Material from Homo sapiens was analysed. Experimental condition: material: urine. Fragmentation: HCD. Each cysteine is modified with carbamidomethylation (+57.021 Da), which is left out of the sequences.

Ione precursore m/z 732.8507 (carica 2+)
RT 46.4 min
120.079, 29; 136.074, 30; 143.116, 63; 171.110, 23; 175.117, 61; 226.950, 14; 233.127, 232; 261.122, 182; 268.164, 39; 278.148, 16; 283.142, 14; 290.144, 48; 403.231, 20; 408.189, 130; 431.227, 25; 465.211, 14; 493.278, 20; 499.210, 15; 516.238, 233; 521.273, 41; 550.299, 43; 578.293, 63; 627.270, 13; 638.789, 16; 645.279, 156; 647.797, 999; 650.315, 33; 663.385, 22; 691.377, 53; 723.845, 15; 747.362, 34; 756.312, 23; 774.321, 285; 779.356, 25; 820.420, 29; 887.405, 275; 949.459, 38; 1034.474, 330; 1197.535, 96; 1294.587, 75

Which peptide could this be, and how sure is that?
  GLPYFLEEPEDR (99%)

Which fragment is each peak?
- 175.117: y1 +R
- 290.144: y2 +D
- 516.238: y4 +PE
- 645.279: y5 +E
- 774.321: y6 +E
- 887.405: y7 +L
- 1034.474: y8 +F
- 1197.535: y9 +Y
- 1294.587: y10 +P
- 647.797: y10(2+)
- 171.110: b2 +GL
- 268.164: b3 +P
- 431.227: b4 +Y
- 578.293: b5 +F
- 691.377: b6 +L
- 820.420: b7 +E
- 949.459: b8 +E
- 499.210: y4-17
- 627.270: y5-18
- 756.312: y6-18
- 638.789: y10-18(2+)
- 143.116: a2
- 403.231: a4
- 550.299: a5
- 663.385: a6
- 723.845: p-18(2+)
- 233.127: internal PY-28
- 261.122: internal PY
- 408.189: internal PYF
- 521.273: internal LPYF
- 650.315: internal PYFLE
- 779.356: internal PYFLEE
- 120.079: imm. F
- 136.074: imm. Y

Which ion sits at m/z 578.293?
m/z 578.293 represents b5, namely the first 5 residues (GLPYF), charge 1+.

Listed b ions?
b2, b3, b4, b5, b6, b7 and b8.

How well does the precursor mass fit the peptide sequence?
The m/z should be 732.8539 in theory, so the error is -4.4 ppm.

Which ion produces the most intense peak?
m/z 647.797 is labelled y10(2+), which refers to the last 10 residues (PYFLEEPEDR), charge 2+.